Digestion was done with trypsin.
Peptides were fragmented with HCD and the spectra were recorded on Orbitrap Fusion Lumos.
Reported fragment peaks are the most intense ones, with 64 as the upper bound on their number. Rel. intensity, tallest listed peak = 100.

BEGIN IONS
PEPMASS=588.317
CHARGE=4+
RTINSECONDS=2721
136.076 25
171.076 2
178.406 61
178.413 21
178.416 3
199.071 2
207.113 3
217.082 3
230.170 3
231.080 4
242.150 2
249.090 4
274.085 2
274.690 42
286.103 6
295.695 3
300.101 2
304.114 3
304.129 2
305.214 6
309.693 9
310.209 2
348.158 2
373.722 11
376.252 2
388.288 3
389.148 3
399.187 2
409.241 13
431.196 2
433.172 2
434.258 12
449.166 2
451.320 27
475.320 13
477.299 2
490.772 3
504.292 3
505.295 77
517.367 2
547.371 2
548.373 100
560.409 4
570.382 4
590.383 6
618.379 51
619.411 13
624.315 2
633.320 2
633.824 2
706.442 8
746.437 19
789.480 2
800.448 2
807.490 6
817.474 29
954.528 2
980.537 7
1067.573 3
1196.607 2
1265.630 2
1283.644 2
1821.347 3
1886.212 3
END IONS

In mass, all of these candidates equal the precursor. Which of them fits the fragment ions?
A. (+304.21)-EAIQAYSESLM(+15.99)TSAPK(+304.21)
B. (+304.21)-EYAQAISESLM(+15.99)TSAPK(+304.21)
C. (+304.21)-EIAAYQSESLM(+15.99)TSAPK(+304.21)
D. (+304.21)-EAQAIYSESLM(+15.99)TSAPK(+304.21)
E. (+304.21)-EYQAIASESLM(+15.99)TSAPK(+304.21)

Chosen: A ((+304.21)-EAIQAYSESLM(+15.99)TSAPK(+304.21)). Matched fragment ions of the b and y series: 17 for A, 13 for B, 14 for C, 15 for D and 13 for E.

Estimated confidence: 99%
Peaks accounted for:
y1 451.320
y2 548.373
y2++ 274.690
y3 619.411
y3++ 310.209
y4 706.442
y5 807.490
y6 954.528
b1 434.258
b2 505.295
b3 618.379
b4 746.437
b5 817.474
b6 980.537
b7 1067.573
b8 1196.607
b9 1283.644
y5-H2O 789.480
b5-NH3 800.448
b9-H2O 1265.630
a2 477.299
a3 590.383
int SE-H2O 199.071
int SE 217.082
int M(+15.99)T-H2O 231.080
int IQ 242.150
int M(+15.99)T 249.090
int SES-H2O 286.103
int SES 304.114
int SLM(+15.99) 348.158
imm. Y 136.076
intact tag 305.214